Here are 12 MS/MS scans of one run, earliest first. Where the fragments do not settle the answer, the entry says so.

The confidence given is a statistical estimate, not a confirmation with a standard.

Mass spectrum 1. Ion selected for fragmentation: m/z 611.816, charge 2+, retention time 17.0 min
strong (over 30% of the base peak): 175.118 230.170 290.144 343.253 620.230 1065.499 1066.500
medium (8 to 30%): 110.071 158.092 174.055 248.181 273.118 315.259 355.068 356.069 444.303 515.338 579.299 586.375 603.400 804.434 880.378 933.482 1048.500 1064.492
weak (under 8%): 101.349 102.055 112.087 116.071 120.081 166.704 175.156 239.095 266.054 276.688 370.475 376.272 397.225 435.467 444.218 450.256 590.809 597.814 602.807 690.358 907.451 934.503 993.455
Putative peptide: (tmt)-ITAAW(diox)EDR (confidence 90%)
Marked peaks: Imm-E 102.055; Imm-R-NH3 112.087; y1-NH3 158.092; y1 175.118; whole tag 230.170; y2-NH3 273.118; y2 290.144; a1 315.259; b1 343.253; b2 444.303; b3 515.338; b4 586.375; p-H2O++ 602.807; y4-NH3 620.230; b5 804.434; y7 880.378; b6 933.482; b7 1048.500

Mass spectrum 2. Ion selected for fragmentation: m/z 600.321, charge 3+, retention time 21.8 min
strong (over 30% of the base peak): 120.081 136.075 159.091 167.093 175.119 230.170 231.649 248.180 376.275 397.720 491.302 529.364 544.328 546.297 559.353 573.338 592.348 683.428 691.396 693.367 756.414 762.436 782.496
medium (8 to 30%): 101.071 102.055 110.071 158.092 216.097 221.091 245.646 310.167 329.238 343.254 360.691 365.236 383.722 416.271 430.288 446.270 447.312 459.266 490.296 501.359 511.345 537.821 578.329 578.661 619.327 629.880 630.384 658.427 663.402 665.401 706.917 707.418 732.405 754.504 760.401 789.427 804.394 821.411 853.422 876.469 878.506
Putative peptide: (tmt)-LSNFANTQFSGQVR via the M+1 peak (confidence 99%)
Marked peaks: Imm-Q 101.071; Imm-F 120.081; y1-NH3 158.092; y1 175.119; whole tag 230.170; b1 343.254; b2 430.288; y4 459.266; b3 544.328; y5 546.297; a4 663.402; b4 691.396; y6 693.367; b5 762.436; y7-NH3 804.394; b6 876.469

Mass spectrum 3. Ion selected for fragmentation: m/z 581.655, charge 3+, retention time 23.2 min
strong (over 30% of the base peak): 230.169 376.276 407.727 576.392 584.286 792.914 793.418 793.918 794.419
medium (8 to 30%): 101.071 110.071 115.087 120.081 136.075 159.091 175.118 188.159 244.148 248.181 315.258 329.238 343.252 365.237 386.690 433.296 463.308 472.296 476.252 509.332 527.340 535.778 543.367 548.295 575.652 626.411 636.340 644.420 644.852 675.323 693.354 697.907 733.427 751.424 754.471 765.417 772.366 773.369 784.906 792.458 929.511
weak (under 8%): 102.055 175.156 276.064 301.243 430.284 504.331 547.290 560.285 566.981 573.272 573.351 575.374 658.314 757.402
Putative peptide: (tmt)-LETLAGDTDLSK(tmt) plus a sodium ion in place of a proton (+21.982 Da), site not determined (confidence 90%)
Marked peaks: Imm-E 102.055; whole tag 230.169; a1 315.258; b1 343.252; y1 376.276; y5++ 407.727; y2 463.308; b2 472.296; b3 573.351; p-H2O+++ 575.652; y3 576.392; y10++ 636.340; b7 929.511

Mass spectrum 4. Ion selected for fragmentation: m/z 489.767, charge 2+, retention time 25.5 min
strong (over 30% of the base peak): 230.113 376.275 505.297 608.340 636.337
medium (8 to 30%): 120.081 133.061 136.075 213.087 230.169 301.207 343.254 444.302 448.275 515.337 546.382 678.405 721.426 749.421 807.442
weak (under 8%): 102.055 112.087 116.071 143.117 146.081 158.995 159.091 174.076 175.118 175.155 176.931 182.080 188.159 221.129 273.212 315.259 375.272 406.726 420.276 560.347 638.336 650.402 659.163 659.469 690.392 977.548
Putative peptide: (tmt)-AFGMIPN (confidence 98%)
Marked peaks: Imm-F 120.081; y1 133.061; y2-NH3 213.087; y2 230.113; whole tag 230.169; a1 273.212; b1 301.207; a2 420.276; b2 448.275; b3 505.297; a4 608.340; b4 636.337; a5 721.426; b5 749.421

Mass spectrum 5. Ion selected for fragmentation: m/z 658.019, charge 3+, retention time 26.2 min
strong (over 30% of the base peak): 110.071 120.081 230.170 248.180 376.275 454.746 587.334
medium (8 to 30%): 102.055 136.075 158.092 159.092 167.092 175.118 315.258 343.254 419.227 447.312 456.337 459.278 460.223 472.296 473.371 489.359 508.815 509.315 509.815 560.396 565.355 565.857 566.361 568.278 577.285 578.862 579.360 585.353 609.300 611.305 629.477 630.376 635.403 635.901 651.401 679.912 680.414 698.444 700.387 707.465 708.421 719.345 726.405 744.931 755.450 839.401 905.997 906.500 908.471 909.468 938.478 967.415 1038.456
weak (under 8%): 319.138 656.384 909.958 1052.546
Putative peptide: (tmt)-TYGD(cam)DEAILGGFAK(tmt) (confidence 15%); or (tmt)-TYGDD(cam)EAILGGFAK(tmt) (confidence 15%); or (tmt)-TYGDDE(cam)AILGGFAK(tmt) (confidence 10%)
Localization is not certain.
Marked peaks for the first candidate: Imm-E 102.055; Imm-F 120.081; Imm-Y 136.075; whole tag 230.170; y1 376.275; y2 447.312; y4 651.401; y5 708.421; b6 967.415; b7 1038.456

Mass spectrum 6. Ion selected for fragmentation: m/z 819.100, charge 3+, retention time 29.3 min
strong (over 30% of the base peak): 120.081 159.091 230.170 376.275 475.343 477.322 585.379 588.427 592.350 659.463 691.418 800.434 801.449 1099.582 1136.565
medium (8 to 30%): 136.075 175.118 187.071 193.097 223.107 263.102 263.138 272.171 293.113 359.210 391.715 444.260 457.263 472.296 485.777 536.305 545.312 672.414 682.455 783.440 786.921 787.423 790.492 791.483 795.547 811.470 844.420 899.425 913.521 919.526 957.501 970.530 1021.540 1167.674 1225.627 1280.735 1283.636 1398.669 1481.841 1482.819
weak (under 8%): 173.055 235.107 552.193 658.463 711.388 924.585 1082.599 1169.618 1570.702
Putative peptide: (tmt)-VDTPSALGEWSYEVVDTK(tmt) via the M+1 peak (confidence 99%)
Marked peaks: Imm-Y 136.075; Imm-W 159.091; whole tag 230.170; y1 376.275; b2 444.260; y2 477.322; b3 545.312; y3 592.350; y4 691.418; b5-H2O 711.388; y5 790.492; b6 800.434; b7 913.521; y6 919.526; b8 970.530; y7 1082.599; b9 1099.582; y8 1169.618

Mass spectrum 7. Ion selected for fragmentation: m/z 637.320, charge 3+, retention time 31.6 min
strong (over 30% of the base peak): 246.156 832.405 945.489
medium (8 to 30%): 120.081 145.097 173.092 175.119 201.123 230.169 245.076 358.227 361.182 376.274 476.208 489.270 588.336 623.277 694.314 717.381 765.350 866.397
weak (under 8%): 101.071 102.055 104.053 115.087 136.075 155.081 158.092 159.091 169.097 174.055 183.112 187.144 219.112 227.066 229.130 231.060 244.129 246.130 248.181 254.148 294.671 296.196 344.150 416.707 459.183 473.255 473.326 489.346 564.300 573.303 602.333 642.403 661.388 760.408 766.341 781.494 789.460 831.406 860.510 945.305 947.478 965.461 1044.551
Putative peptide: (tmt)-QMVEDLVTAAFN(deam)DAR (confidence 99%)
Marked peaks: Imm-Q 101.071; Imm-E 102.055; Imm-M 104.053; Imm-F 120.081; internal-TA-CO 145.097; internal-TA-H2O 155.081; y1-NH3 158.092; internal-TA 173.092; y1 175.119; internal-VT-H2O 183.112; internal-VT 201.123; internal-AF 219.112; internal-ED-H2O 227.066; y2-NH3 229.130; whole tag 230.169; internal-N(deam)D 231.060; internal-TAA 244.129; internal-ED 245.076; y2 246.156; b1 358.227; y3 361.182; y4-NH3 459.183; y4 476.208; b2 489.270; b3 588.336; y5 623.277; y6 694.314; b4 717.381; y7 765.350; b5 832.405; y8 866.397; b6 945.489; y9 965.461; b7 1044.551

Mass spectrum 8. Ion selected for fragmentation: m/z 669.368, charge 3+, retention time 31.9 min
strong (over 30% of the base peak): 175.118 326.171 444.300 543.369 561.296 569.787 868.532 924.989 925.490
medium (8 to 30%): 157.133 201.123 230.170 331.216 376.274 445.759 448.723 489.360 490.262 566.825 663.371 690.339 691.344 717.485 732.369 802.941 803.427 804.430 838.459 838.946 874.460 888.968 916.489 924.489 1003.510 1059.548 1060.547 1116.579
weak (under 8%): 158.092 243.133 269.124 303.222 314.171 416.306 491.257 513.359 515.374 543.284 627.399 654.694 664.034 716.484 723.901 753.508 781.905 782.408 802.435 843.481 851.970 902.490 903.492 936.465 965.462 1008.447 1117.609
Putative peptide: (tmt)-TLVPLDIEAIEASVER, carrying a sodium ion in place of a proton (+21.982 Da) at an undetermined site (confidence 90%)
Marked peaks: y1-NH3 158.092; y1 175.118; whole tag 230.170; internal-IE 243.133; a1 303.222; internal-IEA 314.171; b1 331.216; a2 416.306; b2 444.300; y4 490.262; a3 515.374; y5-H2O 543.284; b3 543.369; y5 561.296; p-H2O+++ 663.371; y6 690.339; y13++ 732.369; b5 753.508; y14++ 781.905; y14++ iso1 782.408; y7 803.427; y15++ 838.459; y8 874.460; y9 1003.510; y10 1116.579

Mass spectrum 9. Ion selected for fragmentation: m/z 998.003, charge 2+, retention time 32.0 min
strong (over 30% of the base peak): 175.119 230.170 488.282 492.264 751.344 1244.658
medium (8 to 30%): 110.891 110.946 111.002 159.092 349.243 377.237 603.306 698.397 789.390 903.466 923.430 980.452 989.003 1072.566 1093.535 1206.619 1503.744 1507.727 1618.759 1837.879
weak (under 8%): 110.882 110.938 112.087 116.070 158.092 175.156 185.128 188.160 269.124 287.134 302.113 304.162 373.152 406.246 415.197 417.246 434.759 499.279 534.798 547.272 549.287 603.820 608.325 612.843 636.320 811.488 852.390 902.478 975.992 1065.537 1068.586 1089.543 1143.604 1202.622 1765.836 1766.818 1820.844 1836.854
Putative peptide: (tmt)-FN(deam)GSDTAGLIWDAIER (confidence 99%)
Marked peaks: Imm-R-NH3 112.087; y1-NH3 158.092; Imm-W 159.092; y1 175.119; internal-AI 185.128; whole tag 230.170; y2-NH3 287.134; internal-WD 302.113; y2 304.162; a1 349.243; internal-WDA 373.152; b1 377.237; internal-IWD 415.197; y3 417.246; y4 488.282; b2 492.264; y8-H2O++ 499.279; b3 549.287; y5 603.306; a4 608.325; b4 636.320; b5 751.344; y6 789.390; b6 852.390; y7 902.478; b7 923.430; b8 980.452; p-H2O++ 989.003; a9 1065.537; y9 1072.566; b9 1093.535; y10 1143.604; b10 1206.619; y11 1244.658; y14 1503.744; b12 1507.727; y15 1618.759

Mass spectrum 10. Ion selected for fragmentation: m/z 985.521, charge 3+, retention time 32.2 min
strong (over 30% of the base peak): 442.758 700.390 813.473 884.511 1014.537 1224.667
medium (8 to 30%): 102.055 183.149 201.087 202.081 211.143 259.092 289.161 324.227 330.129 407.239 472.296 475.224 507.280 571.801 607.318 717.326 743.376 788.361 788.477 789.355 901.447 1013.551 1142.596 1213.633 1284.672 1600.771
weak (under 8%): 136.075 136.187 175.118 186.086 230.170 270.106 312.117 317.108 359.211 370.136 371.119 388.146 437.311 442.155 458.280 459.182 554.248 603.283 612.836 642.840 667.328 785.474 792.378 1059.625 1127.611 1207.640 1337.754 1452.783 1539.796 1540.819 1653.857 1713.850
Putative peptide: (tmt)-ELPMLAEEAANSDIP(ox)ILLANQGENR via the M+1 peak (confidence 90%)
Marked peaks: Imm-E 102.055; y1 175.118; internal-LP-CO 183.149; internal-AN 186.086; internal-AE 201.087; internal-NS 202.081; internal-LP 211.143; whole tag 230.170; internal-EE 259.092; y2 289.161; internal-AEE-H2O 312.117; internal-NSD 317.108; internal-AEE 330.129; b1 359.211; internal-ANSD 388.146; b2 472.296; y4 475.224; y5 603.283; b4 700.390; y6 717.326; a5 785.474; y7 788.361; b5 813.473; b6 884.511; y8 901.447; b7 1013.551; y9 1014.537; y10 1127.611; b8 1142.596; b9 1213.633; b10 1284.672; b13 1600.771; b14 1713.850

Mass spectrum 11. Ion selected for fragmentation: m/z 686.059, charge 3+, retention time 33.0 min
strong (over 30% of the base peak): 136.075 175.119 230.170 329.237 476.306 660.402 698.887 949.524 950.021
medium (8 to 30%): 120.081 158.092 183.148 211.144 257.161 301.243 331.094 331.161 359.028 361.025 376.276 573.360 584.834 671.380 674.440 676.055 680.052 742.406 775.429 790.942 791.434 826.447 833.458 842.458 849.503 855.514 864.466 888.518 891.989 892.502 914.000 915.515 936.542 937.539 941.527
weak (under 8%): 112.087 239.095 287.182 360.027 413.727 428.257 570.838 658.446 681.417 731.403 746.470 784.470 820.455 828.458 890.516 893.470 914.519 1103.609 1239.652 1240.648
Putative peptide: none found

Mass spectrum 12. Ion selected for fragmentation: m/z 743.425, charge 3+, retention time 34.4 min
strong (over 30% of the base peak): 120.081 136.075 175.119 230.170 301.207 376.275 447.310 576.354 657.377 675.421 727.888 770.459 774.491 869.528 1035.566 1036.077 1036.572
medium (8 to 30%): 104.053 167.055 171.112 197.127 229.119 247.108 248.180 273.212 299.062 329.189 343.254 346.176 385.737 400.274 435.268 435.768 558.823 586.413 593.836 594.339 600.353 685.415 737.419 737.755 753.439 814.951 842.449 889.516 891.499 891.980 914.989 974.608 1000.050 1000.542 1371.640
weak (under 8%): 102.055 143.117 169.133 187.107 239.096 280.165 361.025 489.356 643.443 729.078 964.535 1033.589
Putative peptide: (tmt)-AVAEGIVYTALDVVEAK(tmt) with a sodium ion in place of a proton (+21.982 Da); the site is not settled (confidence 90%)
Marked peaks: Imm-E 102.055; Imm-Y 136.075; internal-VA-CO 143.117; internal-VA 171.112; internal-VE 229.119; whole tag 230.170; a1 273.212; y3-NH3++ 280.165; b1 301.207; y1 376.275; b2 400.274; y2 447.310; y3 576.354; b4 600.353; b5 657.377; y4 675.421; p-H2O+++ 737.419; p-NH3+++ 737.755; b6 770.459; y5 774.491; y13++ 814.951; b7 869.528; y15++ 914.989; y16++ 964.535

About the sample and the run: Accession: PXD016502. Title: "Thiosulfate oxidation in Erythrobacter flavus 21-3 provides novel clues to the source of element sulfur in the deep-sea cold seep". The biological source of the sample is Qipengyuania flava. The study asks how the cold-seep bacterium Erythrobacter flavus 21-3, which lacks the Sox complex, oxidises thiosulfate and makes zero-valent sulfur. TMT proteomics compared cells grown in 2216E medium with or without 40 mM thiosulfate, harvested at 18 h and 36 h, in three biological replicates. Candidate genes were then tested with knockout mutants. Proteolytic enzyme: trypsin. Instrument = Q Exactive Plus; fragmentation = HCD.